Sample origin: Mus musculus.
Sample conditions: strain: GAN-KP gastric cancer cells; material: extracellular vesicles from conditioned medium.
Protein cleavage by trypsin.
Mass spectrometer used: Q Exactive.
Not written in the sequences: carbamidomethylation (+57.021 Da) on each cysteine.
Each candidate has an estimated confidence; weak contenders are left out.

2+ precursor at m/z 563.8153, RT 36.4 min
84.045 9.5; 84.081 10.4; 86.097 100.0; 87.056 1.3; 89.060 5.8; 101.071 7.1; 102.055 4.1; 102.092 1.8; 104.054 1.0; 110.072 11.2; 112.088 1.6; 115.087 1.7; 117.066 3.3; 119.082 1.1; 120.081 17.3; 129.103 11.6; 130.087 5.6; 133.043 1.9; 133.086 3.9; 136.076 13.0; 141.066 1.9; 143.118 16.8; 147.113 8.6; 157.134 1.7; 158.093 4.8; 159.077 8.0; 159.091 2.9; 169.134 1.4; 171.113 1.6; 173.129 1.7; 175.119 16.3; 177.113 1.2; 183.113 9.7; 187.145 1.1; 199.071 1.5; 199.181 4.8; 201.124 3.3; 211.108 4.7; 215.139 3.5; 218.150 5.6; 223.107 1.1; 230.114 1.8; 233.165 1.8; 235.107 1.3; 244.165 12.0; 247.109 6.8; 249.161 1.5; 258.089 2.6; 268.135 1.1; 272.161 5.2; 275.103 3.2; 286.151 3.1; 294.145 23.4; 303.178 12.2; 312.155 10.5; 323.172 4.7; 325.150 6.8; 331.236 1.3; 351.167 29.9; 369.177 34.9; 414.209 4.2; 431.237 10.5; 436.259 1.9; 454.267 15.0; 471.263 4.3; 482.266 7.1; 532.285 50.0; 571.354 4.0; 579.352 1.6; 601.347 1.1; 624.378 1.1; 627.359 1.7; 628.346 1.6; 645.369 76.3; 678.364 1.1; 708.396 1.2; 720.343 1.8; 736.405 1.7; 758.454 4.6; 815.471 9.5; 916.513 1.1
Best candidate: (-17.03)-QVTGIITQGAR
P(correct): 99%
Mods: cyclisation to pyroglutamate on the N-terminus; Monoisotopic mass: 1125.6142 Da; Precursor mass error: +1.6 ppm; Intensity explained: 72%; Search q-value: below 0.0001; Measured neutral mass: 1125.616 Da
Labelled peaks:
a1: 84.045
imm L/I: 86.097
imm Q: 101.071
imm R-NH3: 112.088
internal TG-H2O: 141.066
internal GI-CO: 143.118
y1-NH3: 158.093
internal TG: 159.077
internal GI: 171.113
internal VT-CO: 173.129
y1: 175.119
a2: 183.113
internal IT-CO: 187.145
internal VT: 201.124
b2: 211.108
internal IT: 215.139
internal TQ: 230.114
internal TGI: 272.161
y3-NH3: 286.151
b3-H2O: 294.145
y3: 303.178
b3: 312.155
b4-H2O: 351.167
b4: 369.177
y4-NH3: 414.209
y4: 431.237
a5: 454.267
b5: 482.266
y5: 532.285
y6-H2O: 627.359
y6-NH3: 628.346
y6: 645.369
y7: 758.454
y8: 815.471